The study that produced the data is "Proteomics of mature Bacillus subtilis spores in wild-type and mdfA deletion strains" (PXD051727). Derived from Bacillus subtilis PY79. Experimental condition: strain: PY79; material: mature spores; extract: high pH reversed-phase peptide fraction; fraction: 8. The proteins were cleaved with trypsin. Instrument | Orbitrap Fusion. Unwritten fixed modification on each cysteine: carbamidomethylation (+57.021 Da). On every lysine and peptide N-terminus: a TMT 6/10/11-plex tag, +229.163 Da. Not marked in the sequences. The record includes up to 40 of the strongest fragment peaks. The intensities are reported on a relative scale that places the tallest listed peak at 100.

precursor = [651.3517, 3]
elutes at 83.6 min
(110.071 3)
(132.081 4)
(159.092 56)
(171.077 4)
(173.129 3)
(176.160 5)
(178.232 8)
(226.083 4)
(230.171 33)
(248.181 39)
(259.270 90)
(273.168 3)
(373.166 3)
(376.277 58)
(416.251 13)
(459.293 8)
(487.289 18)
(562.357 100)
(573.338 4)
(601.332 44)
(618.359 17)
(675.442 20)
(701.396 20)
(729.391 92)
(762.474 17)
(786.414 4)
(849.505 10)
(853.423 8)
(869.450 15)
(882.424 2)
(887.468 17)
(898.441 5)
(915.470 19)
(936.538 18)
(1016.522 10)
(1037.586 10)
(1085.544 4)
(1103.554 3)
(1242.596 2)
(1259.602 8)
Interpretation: WANQWTSSSLWK
Conf.: 99%
Competing matches: none in contention
PTMs: only the fixed ones
Formula: C86[13C]8H136N20[15N]2O23
Monoisotopic mass: 1951.0358 Da
Mass error: -1.3 ppm
Protein match: Probable siderophore-binding lipoprotein YfiY (yfiY, O31567)
Protein positions: 272-283
Measured neutral mass: 1951.033 Da
Order not shown by the fragments: none
Matched peaks:
376.28,y1
562.36,y2
675.44,y3
762.47,y4
849.51,y5
936.54,y6
1037.59,y7
416.25,b1
487.29,b2
601.33,b3
729.39,b4
915.47,b5
1016.52,b6
1103.55,b7
273.17,y2-17^2
898.44,b5-17
1085.54,b7-18
1259.60,b9-18
459.29,a2
573.34,a3
701.40,a4
159.09,imm W
230.17,tag ion